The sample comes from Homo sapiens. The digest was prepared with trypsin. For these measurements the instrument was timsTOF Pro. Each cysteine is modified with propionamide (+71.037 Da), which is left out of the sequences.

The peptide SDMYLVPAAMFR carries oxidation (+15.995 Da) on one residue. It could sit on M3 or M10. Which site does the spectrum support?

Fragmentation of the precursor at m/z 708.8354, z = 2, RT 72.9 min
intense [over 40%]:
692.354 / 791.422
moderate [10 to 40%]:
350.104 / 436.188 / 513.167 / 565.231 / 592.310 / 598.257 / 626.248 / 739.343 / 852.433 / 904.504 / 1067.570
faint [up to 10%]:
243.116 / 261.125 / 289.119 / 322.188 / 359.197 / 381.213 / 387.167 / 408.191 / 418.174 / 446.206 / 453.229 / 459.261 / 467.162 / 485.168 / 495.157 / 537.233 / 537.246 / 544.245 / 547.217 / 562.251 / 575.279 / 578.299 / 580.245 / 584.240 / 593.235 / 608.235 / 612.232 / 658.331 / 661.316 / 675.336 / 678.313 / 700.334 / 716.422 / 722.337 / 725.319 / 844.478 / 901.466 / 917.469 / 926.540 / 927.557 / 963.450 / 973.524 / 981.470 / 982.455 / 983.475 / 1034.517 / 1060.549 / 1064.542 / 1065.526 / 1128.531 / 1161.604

Ion(s) b(4) at 513.167, y(6) at 692.354 and y(7) at 791.422: match for M3, no match for M10. The peptide is SDM(ox)YLVPAAMFR; the site is M3.

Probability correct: 99%
Identified fragments:
y(2): 322.188
y(3): 453.229
y(6): 692.354
y(7): 791.422
y(8): 904.504
y(9): 1067.570
b(3): 350.104
b(4): 513.167
b(5): 626.248
b(6): 725.319
y(6)-NH3: 675.336
b(4)-H2O: 495.157
b(5)-CH4SO: 562.251
b(5)-H2O: 608.235
b(6)-CH4SO: 661.316
a(4): 485.168
a(5): 598.257
precursor-NH3++: 700.334